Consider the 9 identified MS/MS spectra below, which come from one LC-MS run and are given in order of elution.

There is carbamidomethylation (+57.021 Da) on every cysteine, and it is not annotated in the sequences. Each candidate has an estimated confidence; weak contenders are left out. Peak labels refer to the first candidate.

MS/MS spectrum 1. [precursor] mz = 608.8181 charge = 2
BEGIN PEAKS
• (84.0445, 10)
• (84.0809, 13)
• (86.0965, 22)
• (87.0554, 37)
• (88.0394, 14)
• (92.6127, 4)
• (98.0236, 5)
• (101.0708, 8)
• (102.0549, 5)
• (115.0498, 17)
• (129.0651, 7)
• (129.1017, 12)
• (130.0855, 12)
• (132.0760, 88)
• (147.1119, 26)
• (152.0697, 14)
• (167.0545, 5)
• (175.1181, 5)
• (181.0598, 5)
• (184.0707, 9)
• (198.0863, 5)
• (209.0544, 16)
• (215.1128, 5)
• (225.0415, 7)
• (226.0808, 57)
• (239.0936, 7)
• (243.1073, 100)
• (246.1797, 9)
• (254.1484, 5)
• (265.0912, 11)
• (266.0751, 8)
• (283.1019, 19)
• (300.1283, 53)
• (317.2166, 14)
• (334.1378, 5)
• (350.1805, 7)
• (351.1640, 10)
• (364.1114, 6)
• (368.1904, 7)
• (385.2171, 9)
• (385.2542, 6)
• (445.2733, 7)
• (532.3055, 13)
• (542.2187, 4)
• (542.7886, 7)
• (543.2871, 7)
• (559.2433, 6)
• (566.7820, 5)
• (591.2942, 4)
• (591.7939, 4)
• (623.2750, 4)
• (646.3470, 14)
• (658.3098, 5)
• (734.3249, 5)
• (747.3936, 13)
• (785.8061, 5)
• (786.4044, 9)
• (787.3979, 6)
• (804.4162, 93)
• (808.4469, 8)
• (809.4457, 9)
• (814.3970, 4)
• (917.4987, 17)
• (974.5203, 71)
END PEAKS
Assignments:
b2+ 243.1073
y8+ 804.4162
y10+ 974.5203
b2-NH3+ 226.0808
b3+ 300.1283
a1+ 87.0554
y1+ 147.1119
immonium L/I 86.0965
b3-NH3+ 283.1019
y9+ 917.4987
y3+ 317.2166
y6+ 646.3470
y7+ 747.3936
y5+ 532.3055
immonium K-NH3 84.0809
y1-NH3+ 130.0855
y1-H2O+ 129.1017
immonium Q-NH3 84.0445
y2+ 246.1797
y8-H2O+ 786.4044
immonium Q 101.0708
y11-H2O++ M+1 543.2871
y4+ 445.2733
y11-H2O++ 542.7886
a2+ 215.1128
Best hit: NQGIGTNSQAVK
Conf.: 99%
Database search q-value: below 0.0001

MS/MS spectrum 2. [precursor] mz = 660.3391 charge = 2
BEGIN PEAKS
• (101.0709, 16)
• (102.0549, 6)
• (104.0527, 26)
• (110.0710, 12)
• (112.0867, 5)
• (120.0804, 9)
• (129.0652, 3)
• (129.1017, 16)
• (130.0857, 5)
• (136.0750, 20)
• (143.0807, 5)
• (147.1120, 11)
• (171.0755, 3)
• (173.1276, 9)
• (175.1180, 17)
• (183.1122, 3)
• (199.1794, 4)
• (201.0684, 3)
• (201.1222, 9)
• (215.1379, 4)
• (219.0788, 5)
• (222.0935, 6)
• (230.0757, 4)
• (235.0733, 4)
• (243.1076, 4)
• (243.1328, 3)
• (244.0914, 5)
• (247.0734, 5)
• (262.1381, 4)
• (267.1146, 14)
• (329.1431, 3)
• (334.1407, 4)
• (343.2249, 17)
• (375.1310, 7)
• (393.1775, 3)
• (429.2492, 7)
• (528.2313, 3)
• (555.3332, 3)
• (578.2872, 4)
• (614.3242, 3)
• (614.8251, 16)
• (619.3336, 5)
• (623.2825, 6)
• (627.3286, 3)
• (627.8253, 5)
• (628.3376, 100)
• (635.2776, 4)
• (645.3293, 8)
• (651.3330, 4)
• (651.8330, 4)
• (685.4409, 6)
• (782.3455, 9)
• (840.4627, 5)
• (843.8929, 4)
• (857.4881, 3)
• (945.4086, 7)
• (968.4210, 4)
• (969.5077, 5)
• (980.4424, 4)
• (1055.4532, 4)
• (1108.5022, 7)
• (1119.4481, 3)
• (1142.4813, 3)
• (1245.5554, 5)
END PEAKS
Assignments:
prec-CH4SO++ 628.3376
immonium M 104.0527
y1+ 175.1180
y6++ 343.2249
y8++ 429.2492
y6+ 685.4409
immonium E 102.0549
y8-NH3+ 840.4627
immonium R-NH3 112.0867
y9-NH3+ 969.5077
b2+ 235.0733
prec-H2O++ M+1 651.8330
b3+ 334.1407
prec-H2O++ 651.3330
b2-CH4SO+ 171.0755
y5-NH3+ 555.3332
y8+ 857.4881
Best hit: M[+15.9949]SVEGDIAGLRR
Conf.: 90%
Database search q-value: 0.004

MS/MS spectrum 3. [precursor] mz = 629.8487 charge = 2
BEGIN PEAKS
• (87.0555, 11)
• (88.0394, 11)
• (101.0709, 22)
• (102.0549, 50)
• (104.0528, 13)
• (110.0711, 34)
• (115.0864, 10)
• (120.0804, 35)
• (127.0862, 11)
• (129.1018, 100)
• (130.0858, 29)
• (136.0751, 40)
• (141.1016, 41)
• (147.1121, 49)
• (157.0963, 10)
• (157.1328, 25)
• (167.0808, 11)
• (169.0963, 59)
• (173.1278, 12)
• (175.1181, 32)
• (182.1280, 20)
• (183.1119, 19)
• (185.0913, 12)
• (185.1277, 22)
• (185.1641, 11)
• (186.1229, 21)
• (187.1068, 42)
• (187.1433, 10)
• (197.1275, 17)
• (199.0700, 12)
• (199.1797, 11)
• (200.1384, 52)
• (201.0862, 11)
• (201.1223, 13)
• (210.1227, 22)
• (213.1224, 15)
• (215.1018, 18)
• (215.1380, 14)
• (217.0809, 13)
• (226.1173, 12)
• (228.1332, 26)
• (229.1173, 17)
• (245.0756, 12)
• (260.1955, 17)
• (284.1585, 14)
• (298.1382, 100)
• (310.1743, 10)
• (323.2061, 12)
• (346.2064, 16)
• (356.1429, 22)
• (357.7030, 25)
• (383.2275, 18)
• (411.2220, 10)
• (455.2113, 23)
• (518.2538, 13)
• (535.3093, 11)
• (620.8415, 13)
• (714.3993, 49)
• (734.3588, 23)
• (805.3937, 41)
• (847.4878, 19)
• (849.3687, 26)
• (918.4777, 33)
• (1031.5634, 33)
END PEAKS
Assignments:
y1-H2O+ 129.1018
immonium E 102.0549
y1+ 147.1121
y1-NH3+ 130.0858
a2+ 157.1328
b2+ 185.1277
immonium Q 101.0709
y2+ 260.1955
prec-H2O++ 620.8415
Best hit: LAEEIQSVELK
Conf.: 90%
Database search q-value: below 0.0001

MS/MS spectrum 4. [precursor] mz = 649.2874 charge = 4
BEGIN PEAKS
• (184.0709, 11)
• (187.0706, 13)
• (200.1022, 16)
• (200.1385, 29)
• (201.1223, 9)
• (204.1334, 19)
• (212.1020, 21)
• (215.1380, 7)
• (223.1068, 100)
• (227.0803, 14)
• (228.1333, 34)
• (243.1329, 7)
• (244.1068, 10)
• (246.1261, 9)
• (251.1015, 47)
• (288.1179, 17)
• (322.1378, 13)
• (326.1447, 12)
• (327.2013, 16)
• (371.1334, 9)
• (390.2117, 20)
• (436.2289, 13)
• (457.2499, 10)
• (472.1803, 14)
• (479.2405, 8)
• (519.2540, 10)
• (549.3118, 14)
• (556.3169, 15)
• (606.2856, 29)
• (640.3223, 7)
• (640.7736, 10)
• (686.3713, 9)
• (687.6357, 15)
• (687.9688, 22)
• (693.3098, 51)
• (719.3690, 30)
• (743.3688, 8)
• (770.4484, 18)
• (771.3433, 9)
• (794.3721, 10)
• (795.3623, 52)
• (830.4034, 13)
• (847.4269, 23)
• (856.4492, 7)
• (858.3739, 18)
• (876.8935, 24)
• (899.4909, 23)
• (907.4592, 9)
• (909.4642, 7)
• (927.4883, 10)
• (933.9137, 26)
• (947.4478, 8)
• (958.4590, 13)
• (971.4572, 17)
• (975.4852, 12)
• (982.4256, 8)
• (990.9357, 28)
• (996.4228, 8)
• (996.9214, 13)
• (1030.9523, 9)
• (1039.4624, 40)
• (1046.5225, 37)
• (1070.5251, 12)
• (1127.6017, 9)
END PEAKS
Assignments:
y13++ 795.3623
y17+++ 693.3098
y17++ 1039.4624
y16++ 990.9357
y15++ 933.9137
y14++ 876.8935
y4+ 549.3118
y3+ 436.2289
int. PNN 326.1447
b2+ 244.1068
y5+ 686.3713
y17-NH3++ 1030.9523
y16-NH3++ 982.4256
y7+ 947.4478
Best hit: WGSGEPNNYGGQREDCTHINFR
Conf.: 90%
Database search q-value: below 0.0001
Likely co-fragmented peptide: SYAQQLSEWGK [z=2] - y2+ 204.1334, b2+ 251.1015, b3+ 322.1378, y3+ 390.2117, y4+ 519.2540, y5+ 606.2856, y6+ 719.3690, y7+ 847.4269, y8+ 975.4852, y9+ 1046.5225

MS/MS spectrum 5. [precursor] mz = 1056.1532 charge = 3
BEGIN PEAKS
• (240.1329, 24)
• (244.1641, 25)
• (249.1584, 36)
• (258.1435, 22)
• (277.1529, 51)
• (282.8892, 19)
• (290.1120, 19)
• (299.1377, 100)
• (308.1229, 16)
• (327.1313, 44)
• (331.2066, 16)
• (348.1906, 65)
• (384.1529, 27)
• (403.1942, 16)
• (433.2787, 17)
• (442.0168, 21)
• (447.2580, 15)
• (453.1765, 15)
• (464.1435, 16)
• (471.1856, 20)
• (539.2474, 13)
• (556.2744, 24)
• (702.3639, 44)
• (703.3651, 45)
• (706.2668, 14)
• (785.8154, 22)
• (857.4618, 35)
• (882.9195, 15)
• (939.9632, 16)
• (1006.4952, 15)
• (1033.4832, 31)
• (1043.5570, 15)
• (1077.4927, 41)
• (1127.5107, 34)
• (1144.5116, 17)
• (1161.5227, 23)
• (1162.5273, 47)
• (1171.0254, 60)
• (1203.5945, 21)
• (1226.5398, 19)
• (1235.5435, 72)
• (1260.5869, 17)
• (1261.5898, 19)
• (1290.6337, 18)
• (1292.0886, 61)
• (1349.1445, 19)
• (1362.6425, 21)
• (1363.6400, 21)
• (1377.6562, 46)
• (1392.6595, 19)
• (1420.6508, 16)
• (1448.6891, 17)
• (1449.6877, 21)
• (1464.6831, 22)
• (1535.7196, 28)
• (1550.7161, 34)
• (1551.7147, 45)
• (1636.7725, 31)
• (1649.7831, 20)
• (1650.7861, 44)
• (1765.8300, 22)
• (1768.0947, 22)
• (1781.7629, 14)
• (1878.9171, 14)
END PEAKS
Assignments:
a2+ 299.1377
y22++ 1235.5435
y23++ 1292.0886
y21++ 1171.0254
y21-NH3++ 1162.5273
y12+ 1377.6562
b2+ 327.1313
y7+ 857.4618
y20++ 1127.5107
y15+ 1636.7725
y14+ 1535.7196
b3+ 384.1529
y2+ 244.1641
int. GSL-H2O 240.1329
int. GSL 258.1435
y10+ 1203.5945
y13+ M+1 1449.6877
b4+ 471.1856
int. YGS-H2O 290.1120
y22-H2O++ 1226.5398
y11+ 1290.6337
y13+ 1448.6891
int. YGS 308.1229
y26++ 1420.6508
int. STCD 464.1435
y9+ 1043.5570
b4-H2O+ 453.1765
y16++ 882.9195
Best hit: YYGSLLESTCDLQTSASSCSVSCRPLPK
Conf.: 99%
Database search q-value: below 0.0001

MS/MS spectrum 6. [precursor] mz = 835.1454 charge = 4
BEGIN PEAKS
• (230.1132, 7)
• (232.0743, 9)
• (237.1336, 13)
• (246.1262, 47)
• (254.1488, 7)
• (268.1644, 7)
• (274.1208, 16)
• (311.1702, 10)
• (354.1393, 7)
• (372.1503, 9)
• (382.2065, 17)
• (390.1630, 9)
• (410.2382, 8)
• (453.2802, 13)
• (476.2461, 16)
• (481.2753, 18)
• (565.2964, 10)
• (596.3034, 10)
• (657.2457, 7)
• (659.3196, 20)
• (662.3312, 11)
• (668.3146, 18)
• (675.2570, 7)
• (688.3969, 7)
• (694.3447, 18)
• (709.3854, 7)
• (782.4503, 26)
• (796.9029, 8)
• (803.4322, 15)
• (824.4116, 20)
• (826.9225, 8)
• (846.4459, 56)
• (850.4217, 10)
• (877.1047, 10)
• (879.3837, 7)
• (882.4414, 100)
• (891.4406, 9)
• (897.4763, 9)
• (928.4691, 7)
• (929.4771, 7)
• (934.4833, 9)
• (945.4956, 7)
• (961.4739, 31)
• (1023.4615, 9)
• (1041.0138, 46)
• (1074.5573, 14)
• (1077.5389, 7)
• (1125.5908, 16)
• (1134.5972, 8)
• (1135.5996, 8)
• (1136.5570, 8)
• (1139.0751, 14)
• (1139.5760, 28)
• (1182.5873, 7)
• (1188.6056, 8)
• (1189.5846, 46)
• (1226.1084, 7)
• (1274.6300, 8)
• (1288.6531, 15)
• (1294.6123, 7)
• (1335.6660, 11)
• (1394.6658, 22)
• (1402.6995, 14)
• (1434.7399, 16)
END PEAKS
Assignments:
y24+++ 882.4414
y15++ 846.4459
y18++ 1041.0138
y20++ M+1 1139.5760
y12++ 659.3196
y18+++ 694.3447
y6+ 668.3146
y20++ 1139.0751
int. PPSSPV 565.2964
b5-H2O+ 372.1503
b5+ 390.1630
int. KPPS 410.2382
y14++ 796.9029
y23++ 1274.6300
y22++ 1226.1084
y21++ 1182.5873
b8-H2O+ 675.2570
Best hit: SSGSASSEPPSSPVPEYVFKPPSRPDFGTMGR
Conf.: 90%
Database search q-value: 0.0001

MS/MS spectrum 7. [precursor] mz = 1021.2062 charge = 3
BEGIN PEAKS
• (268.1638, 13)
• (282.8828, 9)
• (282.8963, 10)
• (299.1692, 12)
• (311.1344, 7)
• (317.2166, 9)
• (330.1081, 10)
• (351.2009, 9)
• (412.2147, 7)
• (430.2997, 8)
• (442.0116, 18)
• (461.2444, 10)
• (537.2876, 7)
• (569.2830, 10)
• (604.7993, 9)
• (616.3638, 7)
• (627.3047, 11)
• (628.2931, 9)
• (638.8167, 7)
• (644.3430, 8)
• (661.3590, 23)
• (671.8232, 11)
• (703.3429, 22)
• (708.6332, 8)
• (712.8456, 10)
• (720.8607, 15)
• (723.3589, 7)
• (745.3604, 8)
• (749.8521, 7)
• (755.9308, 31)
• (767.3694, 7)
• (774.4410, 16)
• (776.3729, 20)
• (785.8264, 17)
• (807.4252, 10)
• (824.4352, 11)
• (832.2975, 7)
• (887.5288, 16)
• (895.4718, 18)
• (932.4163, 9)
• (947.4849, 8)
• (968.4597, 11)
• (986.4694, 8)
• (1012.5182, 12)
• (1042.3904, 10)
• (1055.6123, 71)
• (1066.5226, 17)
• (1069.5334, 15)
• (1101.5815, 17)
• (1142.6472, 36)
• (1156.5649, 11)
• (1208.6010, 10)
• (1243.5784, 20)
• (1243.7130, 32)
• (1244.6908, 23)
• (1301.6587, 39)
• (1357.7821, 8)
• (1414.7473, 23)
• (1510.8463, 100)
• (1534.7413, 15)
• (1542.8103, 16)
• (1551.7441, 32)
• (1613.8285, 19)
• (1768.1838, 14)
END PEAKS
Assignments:
y15+ 1510.8463
y10+ 1055.6123
y11+ 1142.6472
b15+ 1551.7441
y15++ 755.9308
y6+ 661.3590
b14-H2O++ 703.3429
b15++ 776.3729
b10+ 1066.5226
y7+ 774.4410
y8+ 887.5288
int. PGL 268.1638
b12+ 1208.6010
b11++ 569.2830
y4+ 461.2444
b12++ 604.7993
b15-H2O++ 767.3694
Best hit: FPSNSPVTHVAANTQPGLTSPAIITVTANR
Conf.: 90%
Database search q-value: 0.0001

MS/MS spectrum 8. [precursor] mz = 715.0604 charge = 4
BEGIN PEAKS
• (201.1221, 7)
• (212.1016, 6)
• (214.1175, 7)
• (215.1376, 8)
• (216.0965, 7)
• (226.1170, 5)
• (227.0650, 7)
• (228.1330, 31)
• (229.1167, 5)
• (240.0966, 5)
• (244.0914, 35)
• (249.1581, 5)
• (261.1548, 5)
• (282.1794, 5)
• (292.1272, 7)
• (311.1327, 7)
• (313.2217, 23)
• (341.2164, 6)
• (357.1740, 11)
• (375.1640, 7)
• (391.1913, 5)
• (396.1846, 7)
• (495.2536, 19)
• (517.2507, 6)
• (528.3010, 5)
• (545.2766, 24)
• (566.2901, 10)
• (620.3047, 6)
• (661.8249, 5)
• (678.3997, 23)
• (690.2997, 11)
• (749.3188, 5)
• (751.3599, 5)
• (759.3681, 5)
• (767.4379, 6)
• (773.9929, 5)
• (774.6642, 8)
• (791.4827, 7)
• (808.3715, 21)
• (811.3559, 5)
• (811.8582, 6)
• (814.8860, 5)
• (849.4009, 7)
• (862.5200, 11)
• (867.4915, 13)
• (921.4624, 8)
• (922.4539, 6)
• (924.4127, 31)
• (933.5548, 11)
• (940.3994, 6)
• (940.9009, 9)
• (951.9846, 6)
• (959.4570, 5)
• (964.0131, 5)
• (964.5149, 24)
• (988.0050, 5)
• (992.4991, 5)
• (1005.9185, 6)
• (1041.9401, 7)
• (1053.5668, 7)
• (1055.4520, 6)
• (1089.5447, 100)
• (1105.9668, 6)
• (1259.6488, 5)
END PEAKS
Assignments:
b2+ 244.0914
y8+ 924.4127
y6+ 690.2997
b3+ 357.1740
y16++ M+1 940.9009
b2-NH3+ 227.0650
a2+ 216.0965
y17++ 1005.9185
y9+ 1055.4520
y14++ M+1 811.8582
y16++ 940.3994
y14++ 811.3559
y3+ 391.1913
Best hit: DQLYQQAMEEAAWTHMPHPSDSER
Conf.: 90%
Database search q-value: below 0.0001
Likely co-fragmented peptide: AVGIPAIGFSPMNR [z=2] - b3+ 228.1330, b4+ 341.2164, y4+ 517.2507, y7+ 808.3715, y9+ 992.4991, y10+ 1089.5447, y12+ 1259.6488

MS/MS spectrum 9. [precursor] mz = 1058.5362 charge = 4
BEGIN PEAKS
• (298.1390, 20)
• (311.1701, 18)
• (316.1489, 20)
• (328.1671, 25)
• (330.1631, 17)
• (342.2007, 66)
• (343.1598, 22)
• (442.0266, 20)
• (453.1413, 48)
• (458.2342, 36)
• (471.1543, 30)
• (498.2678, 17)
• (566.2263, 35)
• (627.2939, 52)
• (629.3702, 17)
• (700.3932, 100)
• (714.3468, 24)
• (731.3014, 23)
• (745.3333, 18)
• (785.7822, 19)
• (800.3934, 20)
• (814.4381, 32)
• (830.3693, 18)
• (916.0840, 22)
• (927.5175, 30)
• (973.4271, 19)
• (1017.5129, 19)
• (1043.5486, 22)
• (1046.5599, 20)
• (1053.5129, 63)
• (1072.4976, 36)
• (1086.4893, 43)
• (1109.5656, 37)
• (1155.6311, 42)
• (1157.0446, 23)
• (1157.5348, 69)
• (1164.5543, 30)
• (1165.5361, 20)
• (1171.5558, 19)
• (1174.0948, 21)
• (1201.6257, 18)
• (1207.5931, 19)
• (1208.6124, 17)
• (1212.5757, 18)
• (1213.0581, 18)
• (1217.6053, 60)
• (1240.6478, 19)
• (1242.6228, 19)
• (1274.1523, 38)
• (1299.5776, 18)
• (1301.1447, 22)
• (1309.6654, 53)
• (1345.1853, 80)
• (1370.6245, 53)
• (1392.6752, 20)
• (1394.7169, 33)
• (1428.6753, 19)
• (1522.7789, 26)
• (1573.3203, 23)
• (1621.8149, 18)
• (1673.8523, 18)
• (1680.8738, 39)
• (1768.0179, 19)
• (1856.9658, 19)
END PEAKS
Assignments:
y6+ 700.3932
y25++ 1345.1853
b3+ 342.2007
y22++ 1217.6053
y24++ 1309.6654
y10+ 1155.6311
y15+ 1680.8738
y23++ 1274.1523
y20++ 1109.5656
y26++ 1394.7169
y7+ 814.4381
y8+ 927.5175
y29++ 1522.7789
y24-NH3++ 1301.1447
int. DLN 343.1598
y21++ 1174.0948
int. ISD-H2O 298.1390
int. ISD 316.1489
y18++ 1017.5129
b7+ 745.3333
y22-H2O++ 1208.6124
int. LSE 330.1631
Best hit: DLISDSNPM[+15.9949]VVANAVAALSEIAESHPNSNLLDLNPQTINK
Conf.: 90%
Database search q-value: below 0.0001

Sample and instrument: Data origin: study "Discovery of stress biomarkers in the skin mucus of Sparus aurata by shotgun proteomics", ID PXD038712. The analysed material came from Sparus aurata. Recorded for this sample: material: skin mucus; treatment: hypoxia. The digest was prepared with trypsin. These spectra were measured on Q Exactive.